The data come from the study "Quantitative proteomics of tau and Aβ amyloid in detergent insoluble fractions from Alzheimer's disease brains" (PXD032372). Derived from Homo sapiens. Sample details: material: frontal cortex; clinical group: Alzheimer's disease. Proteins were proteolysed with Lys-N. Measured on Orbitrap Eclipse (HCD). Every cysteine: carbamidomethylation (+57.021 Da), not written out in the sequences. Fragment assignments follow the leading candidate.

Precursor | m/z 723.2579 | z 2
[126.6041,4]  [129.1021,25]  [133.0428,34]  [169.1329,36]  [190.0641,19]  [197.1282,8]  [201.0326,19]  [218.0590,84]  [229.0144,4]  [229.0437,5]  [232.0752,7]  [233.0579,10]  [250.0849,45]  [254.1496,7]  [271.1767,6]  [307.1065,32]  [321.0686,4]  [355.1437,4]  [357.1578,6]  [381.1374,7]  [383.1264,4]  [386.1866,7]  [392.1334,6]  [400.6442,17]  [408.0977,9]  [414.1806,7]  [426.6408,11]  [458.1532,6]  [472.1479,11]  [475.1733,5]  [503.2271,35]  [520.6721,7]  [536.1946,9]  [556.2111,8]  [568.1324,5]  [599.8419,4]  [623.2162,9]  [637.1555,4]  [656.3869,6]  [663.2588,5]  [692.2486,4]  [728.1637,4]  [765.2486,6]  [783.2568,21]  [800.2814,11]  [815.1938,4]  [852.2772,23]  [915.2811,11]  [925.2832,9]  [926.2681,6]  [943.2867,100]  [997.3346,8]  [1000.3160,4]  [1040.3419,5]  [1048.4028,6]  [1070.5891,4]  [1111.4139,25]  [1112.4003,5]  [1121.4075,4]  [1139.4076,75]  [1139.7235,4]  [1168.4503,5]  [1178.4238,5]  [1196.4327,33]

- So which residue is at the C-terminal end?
  Alanine, symbol A.

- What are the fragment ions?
  * 250.0849 = y2 +CA
* 307.1065 = y3 +G
* 503.2271 = y5 +PV
* 663.2588 = y6 +C
* 536.1946 = b4
* 783.2568 = b6 +SC
* 392.1334 = b6++
* 943.2867 = b7 +C
* 472.1479 = b7++
* 1040.3419 = b8 +P
* 520.6721 = b8++
* 1139.4076 = b9 +V
* 1196.4327 = b10 +G
* 232.0752 = y2-H2O
* 765.2486 = b6-H2O
* 383.1264 = b6-H2O++
* 925.2832 = b7-H2O
* 926.2681 = b7-NH3
* 1121.4075 = b9-H2O
* 1178.4238 = b10-H2O
* 1111.4139 = a9
* 169.1329 = internal-PV-CO
* 190.0641 = internal-GC-CO
* 197.1282 = internal-PV
* 218.0590 = internal-GC
* 254.1496 = internal-PVG
* 321.0686 = internal-CC
* 357.1578 = internal-CPV
* 408.0977 = internal-SCC
* 414.1806 = internal-CPVG
* 568.1324 = internal-CCSC
* 133.0428 = imm. C(cam)

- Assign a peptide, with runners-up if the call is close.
  KSCCSCCPVGCA
Match confidence: almost certain, 99%

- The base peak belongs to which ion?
  That's b7 at m/z 943.2867, in other words the first 7 residues (KSCCSCC), charge 1+.

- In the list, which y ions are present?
  y2, y3, y5 and y6.

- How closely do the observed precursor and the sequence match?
  The error is -0.9 ppm relative to the theoretical m/z of 723.2586.

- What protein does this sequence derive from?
  Metallothionein-2 (MT2A, P02795), residues 31 to 42 (other genes whose proteins hold it: 4).